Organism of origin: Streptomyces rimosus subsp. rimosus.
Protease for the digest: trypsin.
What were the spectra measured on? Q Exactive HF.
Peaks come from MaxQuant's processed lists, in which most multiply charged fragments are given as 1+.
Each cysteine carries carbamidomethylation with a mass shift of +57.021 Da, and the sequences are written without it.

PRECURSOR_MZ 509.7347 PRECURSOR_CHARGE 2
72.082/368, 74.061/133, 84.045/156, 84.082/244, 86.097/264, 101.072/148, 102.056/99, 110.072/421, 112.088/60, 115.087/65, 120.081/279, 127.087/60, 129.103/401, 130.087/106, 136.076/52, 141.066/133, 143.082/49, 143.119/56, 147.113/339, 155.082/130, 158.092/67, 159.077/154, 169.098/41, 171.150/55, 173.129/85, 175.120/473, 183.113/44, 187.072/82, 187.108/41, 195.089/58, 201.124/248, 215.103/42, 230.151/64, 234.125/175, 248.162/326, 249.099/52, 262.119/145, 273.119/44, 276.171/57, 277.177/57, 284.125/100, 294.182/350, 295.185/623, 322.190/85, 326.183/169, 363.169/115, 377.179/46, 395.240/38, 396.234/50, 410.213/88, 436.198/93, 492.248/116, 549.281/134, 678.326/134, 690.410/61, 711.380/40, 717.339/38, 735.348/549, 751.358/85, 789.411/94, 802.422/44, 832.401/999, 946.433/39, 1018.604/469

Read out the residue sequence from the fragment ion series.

In neutral form, the 2+ precursor at m/z 509.7347 has a mass of 1017.455 Da.

The y ions, taken from the C-terminus, build up from water plus a proton (19.018):
y1 175.120: +156.102 = R
y2 276.171: +101.051 = T
y3 436.198: +160.027 = C(+57.02)
y4 549.281: +113.083 = L/I
y5 678.326: +129.045 = E
y6 735.348: +57.022 = G
y7 832.401: +97.053 = P
The last y ion falls 186.06 short of MH+, which corresponds to possibly W, or A + D, or E + G

b fragments, read from the N-terminus, starting with one proton (1.007):
b ion 187.072: +186.065 = possibly W, or A + D, or E + G
b ion 284.125: +97.053 = P

Reading, N- to C-terminus: [186.065]PGELCTR (unresolved stretches are given as masses). I and L are not distinguished.

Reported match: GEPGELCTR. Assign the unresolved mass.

186.065 = GE (calculated 186.064)
Its calculated mass is 1017.455 Da, and the precursor gives 1017.455.

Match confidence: 99%
Explained peaks: 74.061 is imm T | 84.045 is imm E-18 | 86.097 is imm L/I | 102.056 is imm E | 112.088 is imm R-17 | 158.092 is y1-17 | 159.077 is a2 | 175.120 is y1 | 187.072 is b2 | 276.171 is y2 | 284.125 is b3 | 436.198 is y3 | 549.281 is y4 | 678.326 is y5 | 717.339 is y6-18 | 735.348 is y6 | 832.401 is y7